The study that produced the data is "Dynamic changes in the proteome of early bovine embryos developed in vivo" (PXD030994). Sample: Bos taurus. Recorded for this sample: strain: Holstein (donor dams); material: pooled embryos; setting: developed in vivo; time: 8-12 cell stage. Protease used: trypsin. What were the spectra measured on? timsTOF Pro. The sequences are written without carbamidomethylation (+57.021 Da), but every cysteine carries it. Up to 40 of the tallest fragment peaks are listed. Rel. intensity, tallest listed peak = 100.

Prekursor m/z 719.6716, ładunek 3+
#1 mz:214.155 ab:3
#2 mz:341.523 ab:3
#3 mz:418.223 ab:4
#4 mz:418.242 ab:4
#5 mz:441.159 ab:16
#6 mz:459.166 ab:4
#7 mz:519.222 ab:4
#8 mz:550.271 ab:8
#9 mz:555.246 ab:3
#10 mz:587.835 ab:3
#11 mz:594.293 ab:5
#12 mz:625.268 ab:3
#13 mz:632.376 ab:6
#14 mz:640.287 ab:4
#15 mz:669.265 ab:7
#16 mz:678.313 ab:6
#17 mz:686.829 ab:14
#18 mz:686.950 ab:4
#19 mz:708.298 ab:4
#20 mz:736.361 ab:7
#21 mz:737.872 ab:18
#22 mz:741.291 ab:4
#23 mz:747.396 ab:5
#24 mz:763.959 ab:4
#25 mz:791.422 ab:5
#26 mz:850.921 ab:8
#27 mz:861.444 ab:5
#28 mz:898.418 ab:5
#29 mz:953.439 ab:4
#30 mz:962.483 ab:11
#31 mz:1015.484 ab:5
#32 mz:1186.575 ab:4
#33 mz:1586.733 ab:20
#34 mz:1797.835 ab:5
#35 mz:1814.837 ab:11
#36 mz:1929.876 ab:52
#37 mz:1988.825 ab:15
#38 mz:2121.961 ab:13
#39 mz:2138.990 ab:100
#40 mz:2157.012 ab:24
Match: QVDDLDVWSHTNDTIGSVR
Estimated confidence: very strong, 99%
Precursor error: -9.5 ppm
Share of listed intensity explained: 50%
Precursor neutral mass: 2155.993 Da
Residues the ladder does not order: Q1-V2, D4-L5, T14-I15, G16-R19
Marked peaks: y4 = 418.242 | b4-NH3 = 441.159 | internal-DDLD = 459.166 | y10²⁺ = 550.271 | y6 = 632.376 | b11-NH3²⁺ = 640.287 | b6-NH3 = 669.265 | y12-NH3²⁺ = 678.313 | y12²⁺ = 686.829 | y13²⁺ = 736.361 | y7 = 747.396 | y8 = 861.444 | b8-H2O = 953.439 | y9 = 962.483 | y11 = 1186.575 | y14 = 1586.733 | y16-NH3 = 1797.835 | y16 = 1814.837 | y17 = 1929.876 | prec = 2157.012